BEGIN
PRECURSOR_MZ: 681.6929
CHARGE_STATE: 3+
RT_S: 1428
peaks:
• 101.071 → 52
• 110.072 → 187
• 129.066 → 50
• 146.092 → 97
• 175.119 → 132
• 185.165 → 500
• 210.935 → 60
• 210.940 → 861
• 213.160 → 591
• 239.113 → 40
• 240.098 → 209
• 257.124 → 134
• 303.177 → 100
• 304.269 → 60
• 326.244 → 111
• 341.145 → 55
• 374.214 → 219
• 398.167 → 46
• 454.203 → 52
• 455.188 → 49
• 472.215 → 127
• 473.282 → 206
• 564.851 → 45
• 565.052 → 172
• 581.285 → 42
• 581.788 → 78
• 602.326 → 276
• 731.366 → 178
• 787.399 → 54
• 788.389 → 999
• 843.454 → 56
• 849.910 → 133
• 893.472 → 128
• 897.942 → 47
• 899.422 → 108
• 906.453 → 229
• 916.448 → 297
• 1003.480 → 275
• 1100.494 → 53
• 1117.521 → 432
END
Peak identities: Imm-Q = 101.071; y1 = 175.119; internal VI-CO = 185.165; internal VI = 213.160; y2 = 303.177; internal VIL = 326.244; y3 = 374.214; y4 = 473.282; y5 = 602.326; y6 = 731.366; y7 = 788.389; y8-NH3 = 899.422; y8 = 916.448; y9 = 1003.480; y10-NH3 = 1100.494; y10 = 1117.521
Shortlist:
1. EDVKVILKNSQGEEVAQR isolated at M+1 [favoured]
2. EDVKVILKN(+0.98)SQGEEVAQR [outside chance]
Either deamidation, or the instrument picked a heavier isotope.
Source protein: Lamin-B1 (LMNB1, P20700)
Location: 525-542
Organism: Homo sapiens

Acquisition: The sample derives from Homo sapiens. U2OS cells expressing lysine-deficient SUMO (K0-SUMO); SUMO-conjugated proteins purified, digested with Lys-C, SUMO-modified peptides enriched, measured unfractionated and in fractions F0-F6 on a Q Exactive HF. Sample conditions: strain: U2OS; material: cells; extract: SUMO-modified peptides enriched; method: Q Exactive HF, fractionated; fraction: fraction 2. Fragmentation method: HCD.